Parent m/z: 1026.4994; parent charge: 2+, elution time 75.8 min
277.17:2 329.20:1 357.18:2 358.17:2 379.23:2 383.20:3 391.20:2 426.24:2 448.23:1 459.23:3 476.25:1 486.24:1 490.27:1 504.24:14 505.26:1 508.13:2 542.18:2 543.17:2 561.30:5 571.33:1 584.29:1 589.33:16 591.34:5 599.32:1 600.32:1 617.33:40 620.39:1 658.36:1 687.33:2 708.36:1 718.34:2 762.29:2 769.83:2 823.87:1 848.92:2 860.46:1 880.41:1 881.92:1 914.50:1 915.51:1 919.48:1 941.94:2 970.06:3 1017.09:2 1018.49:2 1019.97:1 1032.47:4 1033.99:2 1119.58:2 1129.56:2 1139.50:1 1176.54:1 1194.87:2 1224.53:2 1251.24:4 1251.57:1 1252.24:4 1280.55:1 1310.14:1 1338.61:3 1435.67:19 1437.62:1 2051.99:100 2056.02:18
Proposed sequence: LGGEFIPSLEEGDFAVDTR (prob. 99%)
Mods: none
Precursor mass error: -0.2 ppm
Intensity explained: 67%
Order not shown by the fragments: L1-E4, G12-D13, D17-R19
Peak assignments: 391.20 -> y3; 490.27 -> y4; 561.30 -> y5; 708.36 -> y6; 880.41 -> y8; 1251.57 -> y11; 1338.61 -> y12; 1435.67 -> y13; 718.34 -> y13^2; 357.18 -> b4; 504.24 -> b5; 617.33 -> b6; 914.50 -> b9; 486.24 -> b5-H2O; 599.32 -> b6-H2O; 476.25 -> a5; 589.33 -> a6; 2051.99 -> precursor

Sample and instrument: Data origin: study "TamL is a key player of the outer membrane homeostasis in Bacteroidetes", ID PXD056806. The sample was taken from Flavobacterium johnsoniae. Conditions of this sample: medium: CYE medium. The proteins underwent trypsin digestion. Acquisition instrument: timsTOF Pro.